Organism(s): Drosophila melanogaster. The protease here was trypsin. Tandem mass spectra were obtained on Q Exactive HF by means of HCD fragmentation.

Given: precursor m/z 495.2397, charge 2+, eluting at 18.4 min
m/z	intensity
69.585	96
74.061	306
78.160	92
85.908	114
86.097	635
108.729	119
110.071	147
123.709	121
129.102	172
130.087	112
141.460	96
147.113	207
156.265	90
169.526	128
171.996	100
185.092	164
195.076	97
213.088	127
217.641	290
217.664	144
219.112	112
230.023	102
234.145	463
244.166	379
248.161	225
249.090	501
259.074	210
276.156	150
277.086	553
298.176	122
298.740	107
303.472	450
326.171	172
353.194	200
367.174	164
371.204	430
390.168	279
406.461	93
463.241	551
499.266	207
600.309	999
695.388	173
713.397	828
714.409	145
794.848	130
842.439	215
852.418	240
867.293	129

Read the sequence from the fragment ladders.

The neutral mass of the precursor (m/z 495.2397, 2+) is 988.465 Da.

Series: y; read from: C-terminus; start: water plus a proton (19.018):
y1 147.113: +128.095 = K
y2 234.145: +87.032 = S
y3 371.204: +137.059 = H
y4 499.266: +128.062 = Q
y5 600.309: +101.043 = T
y6 713.397: +113.088 = L/I
y7 842.439: +129.042 = E
Mass difference, last y ion to MH+: 147.03 = M(+15.99)

b ladder, read from the N-terminal end, beginning with a proton (1.007):
b2 277.086: +276.079 = tentatively E + M(+15.99), order unknown
b3 390.168: +113.082 = L/I

Matched peptide: M(ox)EITQHSK. Calculated mass: 988.465 Da. Note that the steps do not separate L from I.

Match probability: 99%
What each peak is:
y1 +K: 147.11
y2 +S: 234.15
y3 +H: 371.20
y4 +Q: 499.27
y5 +T: 600.31
y6 +I: 713.40
y7 +E: 842.44
b2 +M(ox)E: 277.09
b3 +I: 390.17
y1-H2O: 129.10
y1-NH3: 130.09
y3-H2O: 353.19
y6-H2O: 695.39
b2-CH4SO: 213.09
b2-H2O: 259.07
b3-CH4SO: 326.17
a2: 249.09
parent-CH4SO^2: 463.24
int. TQH: 367.17
T immonium: 74.06
L/I immonium: 86.10
H immonium: 110.07